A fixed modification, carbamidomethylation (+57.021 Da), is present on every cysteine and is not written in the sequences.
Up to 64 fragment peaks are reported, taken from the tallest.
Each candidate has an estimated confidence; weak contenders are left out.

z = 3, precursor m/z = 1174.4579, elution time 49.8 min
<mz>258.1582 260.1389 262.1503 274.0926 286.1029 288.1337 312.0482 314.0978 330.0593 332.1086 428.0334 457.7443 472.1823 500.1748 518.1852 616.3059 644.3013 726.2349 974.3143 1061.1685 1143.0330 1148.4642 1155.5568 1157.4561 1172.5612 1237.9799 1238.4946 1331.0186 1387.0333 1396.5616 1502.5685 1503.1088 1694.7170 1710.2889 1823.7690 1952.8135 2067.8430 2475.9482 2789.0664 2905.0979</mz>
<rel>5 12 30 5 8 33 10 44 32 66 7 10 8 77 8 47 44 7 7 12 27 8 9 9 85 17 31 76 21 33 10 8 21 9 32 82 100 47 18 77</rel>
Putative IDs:
- DDTWVDEGEYEDDEEEYDDEEAARPQESR (firm, 99%)
Modifications: none
Bonds covered: 14 of 28
Measured neutral mass: 3520.352 Da
Residues whose order the peaks leave open: D1-T3, D6-E7, G8-E9, Y10-D12, E16-D18, A22-R24, P25-E27, S28-R29
Peak identities: 2067.84 -> y17, 1172.56 -> y10, 1952.81 -> y16, 500.17 -> b4-H2O, 2905.10 -> y24, 1331.02 -> y22++, 332.11 -> b3, 616.31 -> y5, 644.30 -> y11++, 314.10 -> b3-H2O, 288.13 -> int. TW, 1823.77 -> y15, 262.15 -> y2, 1387.03 -> y23-NH3++, 1694.72 -> y14, 1237.98 -> y20++, 260.14 -> int. TW-CO, 1502.57 -> y25++, 457.74 -> y8++, 1155.56 -> y10-NH3, 518.19 -> b4

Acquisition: Runs appear to be phosphoproteomic analyses (HAMMOC phosphopeptide enrichment) of Klebsiella pneumoniae and a magA-related sample. Proteins were subjected to digestion with trypsin.